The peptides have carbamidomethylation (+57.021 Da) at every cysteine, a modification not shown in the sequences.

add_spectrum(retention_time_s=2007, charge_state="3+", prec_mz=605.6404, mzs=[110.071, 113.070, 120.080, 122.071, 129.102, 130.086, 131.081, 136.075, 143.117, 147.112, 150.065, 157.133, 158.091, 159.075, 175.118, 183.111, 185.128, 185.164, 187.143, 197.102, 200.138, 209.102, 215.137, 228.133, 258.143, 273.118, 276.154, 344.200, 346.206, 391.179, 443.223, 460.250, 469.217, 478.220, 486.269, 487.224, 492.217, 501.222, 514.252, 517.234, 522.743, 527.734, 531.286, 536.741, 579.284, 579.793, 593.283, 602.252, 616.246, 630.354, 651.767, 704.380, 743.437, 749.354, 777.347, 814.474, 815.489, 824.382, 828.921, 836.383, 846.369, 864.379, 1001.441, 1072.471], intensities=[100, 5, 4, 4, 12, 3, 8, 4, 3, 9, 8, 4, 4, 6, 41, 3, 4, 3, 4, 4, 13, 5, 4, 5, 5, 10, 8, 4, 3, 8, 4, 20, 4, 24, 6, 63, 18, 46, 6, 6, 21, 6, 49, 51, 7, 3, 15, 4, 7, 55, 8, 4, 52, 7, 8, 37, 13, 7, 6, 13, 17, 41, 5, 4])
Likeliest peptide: GTSDRPYSHALVAGIDR - 99%
Modified residues: none; Chemical formula: C77H123N25O26; Precursor mass error: -4.3 ppm; Bonds covered: 10 of 16; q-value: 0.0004; Protein match: Large ribosomal subunit protein eL27 (RPL27, P61353); Protein positions: 32-48; Specificity: one end was not made by the enzyme
Fragment assignments: {"imm. H": 110.071, "a2": 131.081, "imm. Y": 136.075, "internal AL-28": 157.133, "y1-17": 158.091, "b2": 159.075, "y1": 175.118, "internal AL": 185.128, "internal HA": 209.102, "internal VAG": 228.133, "y2-17": 273.118, "y4-17": 443.223, "y4": 460.250, "b9-18^2+": 492.217, "b9^2+": 501.222, "b5": 517.234, "b10-18^2+": 527.734, "y5": 531.286, "b10^2+": 536.741, "b11^2+": 593.283, "y6": 630.354, "y7": 743.437, "a7": 749.354, "b7": 777.347, "y8": 814.474, "y15^2+": 828.921, "a8": 836.383, "b8-18": 846.369, "b8": 864.379, "b9": 1001.441, "b10": 1072.471}

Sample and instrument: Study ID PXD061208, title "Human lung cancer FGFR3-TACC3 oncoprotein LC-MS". Sample: Homo sapiens. The sample: strain: A549; material: cell lysate immunoprecipitate; extract: anti-FLAG immunoprecipitation. The peptides come from proteins digested with trypsin. Mass spectrometer: Orbitrap Exploris 480. Fragmentation method: HCD.